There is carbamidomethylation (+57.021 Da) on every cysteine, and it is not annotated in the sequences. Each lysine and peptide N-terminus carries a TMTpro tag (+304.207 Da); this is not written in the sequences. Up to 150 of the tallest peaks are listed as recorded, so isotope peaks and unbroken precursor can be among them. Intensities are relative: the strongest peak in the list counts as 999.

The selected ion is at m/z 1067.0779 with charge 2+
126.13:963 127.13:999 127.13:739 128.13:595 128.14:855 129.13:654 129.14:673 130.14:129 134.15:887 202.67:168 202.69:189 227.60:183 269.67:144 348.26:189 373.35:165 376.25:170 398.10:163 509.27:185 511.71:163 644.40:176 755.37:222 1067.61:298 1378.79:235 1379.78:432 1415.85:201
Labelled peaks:
y(6) 644.40
y(13) 1378.79
b(1) 376.25
b(4) 755.37
a(1) 348.26
int. PPVSQ 509.27
tag reporter 126.13
tag reporter 127.13
tag reporter 127.13
tag reporter 128.13
tag reporter 128.14
tag reporter 129.13
tag reporter 129.14
tag reporter 130.14
tag reporter 134.15
Interpretation: AMTM[+15.9949]PPVSQPEGSIVLR, 35%; or AM[+15.9949]TMPPVSQPEGSIVLR, 25%

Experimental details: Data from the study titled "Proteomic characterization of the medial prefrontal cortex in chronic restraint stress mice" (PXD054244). Sample species: Mus musculus. Recorded for this sample: material: medial prefrontal cortex. Digested with trypsin. The data come from Orbitrap Fusion Lumos.